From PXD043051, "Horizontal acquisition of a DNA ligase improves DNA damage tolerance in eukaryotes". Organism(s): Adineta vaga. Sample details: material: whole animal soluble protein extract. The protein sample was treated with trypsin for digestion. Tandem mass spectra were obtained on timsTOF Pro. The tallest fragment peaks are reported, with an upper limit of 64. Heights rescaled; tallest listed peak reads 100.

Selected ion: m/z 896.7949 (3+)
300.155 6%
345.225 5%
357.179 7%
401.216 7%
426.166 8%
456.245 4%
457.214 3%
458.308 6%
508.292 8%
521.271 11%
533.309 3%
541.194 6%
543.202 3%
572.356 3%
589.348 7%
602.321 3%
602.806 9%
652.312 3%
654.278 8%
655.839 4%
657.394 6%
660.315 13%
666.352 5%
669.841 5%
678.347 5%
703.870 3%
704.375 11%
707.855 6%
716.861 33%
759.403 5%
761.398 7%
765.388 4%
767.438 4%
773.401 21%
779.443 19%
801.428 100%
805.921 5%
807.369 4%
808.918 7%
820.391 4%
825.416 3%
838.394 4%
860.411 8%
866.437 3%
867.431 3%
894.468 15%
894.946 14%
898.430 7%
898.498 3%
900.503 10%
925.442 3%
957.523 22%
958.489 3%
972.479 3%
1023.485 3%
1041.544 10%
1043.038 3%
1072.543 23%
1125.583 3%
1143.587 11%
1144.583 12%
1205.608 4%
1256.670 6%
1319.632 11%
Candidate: HLSGISAIDFYDILADGVPDMIVAR (prob. 99%)
Modifications: none
Elemental formula: C121H190N30O37S
Error: -0.0 ppm
Share of listed intensity explained: 77%
Backbone bonds with an ion: 17 of 24
Order not fixed by the main ion series: H1-I5, S6-A7, V23-R25
Fragment matches:
345.225: y3
458.308: y4
589.348: y5
704.375: y6
801.428: y7
401.216: y7^2
900.503: y8
957.523: y9
1072.543: y10
1143.587: y11
1256.670: y12
508.292: b5
666.352: b7
779.443: b8
894.468: b9
1041.544: b10
521.271: b10^2
602.806: b11^2
1319.632: b12
660.315: b12^2
716.861: b13^2
773.401: b14^2
808.918: b15^2
866.437: b16^2
894.946: b17^2
1125.583: y11-18
707.855: b13-18^2
300.155: int. AID
357.179: int. LADG
426.166: int. DFY
457.214: int. PDMI
541.194: int. DFYD
1144.583: y11 iso1